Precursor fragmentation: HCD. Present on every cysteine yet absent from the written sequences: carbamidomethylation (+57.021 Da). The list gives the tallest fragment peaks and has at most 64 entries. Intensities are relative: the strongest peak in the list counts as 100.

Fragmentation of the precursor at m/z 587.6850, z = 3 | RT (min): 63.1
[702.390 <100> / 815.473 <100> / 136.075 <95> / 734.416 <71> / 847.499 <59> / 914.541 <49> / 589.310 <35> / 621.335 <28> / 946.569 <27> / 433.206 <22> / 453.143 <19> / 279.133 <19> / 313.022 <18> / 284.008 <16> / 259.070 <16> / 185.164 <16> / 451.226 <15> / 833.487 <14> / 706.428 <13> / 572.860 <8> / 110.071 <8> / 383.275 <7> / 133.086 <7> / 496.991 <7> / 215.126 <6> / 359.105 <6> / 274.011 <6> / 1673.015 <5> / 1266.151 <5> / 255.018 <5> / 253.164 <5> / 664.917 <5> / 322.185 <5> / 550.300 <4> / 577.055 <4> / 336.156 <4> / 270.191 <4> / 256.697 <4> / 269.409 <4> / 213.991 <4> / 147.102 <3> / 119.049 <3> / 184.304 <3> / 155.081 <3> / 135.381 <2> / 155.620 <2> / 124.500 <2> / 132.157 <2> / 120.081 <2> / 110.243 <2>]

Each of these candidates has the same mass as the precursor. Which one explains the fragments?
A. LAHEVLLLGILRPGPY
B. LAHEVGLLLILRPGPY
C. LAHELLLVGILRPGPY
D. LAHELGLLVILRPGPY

D, i.e. LAHELGLLVILRPGPY. Matching the b and y ions to the spectrum gives 11 for A, 12 for B, 10 for C and 14 for D.

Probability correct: 99%
Fragment matches:
- imm(H), 110.071
- imm(Y), 136.075
- internal PG, 155.081
- internal LR, 270.191
- y(2), 279.133
- b(3), 322.185
- y(3), 336.156
- internal ILR, 383.275
- y(4), 433.206
- b(4), 451.226
- y(5), 589.310
- b(6), 621.335
- b(12) 2+, 664.917
- y(6), 702.390
- b(7), 734.416
- y(7), 815.473
- b(8), 847.499
- y(8), 914.541
- b(9), 946.569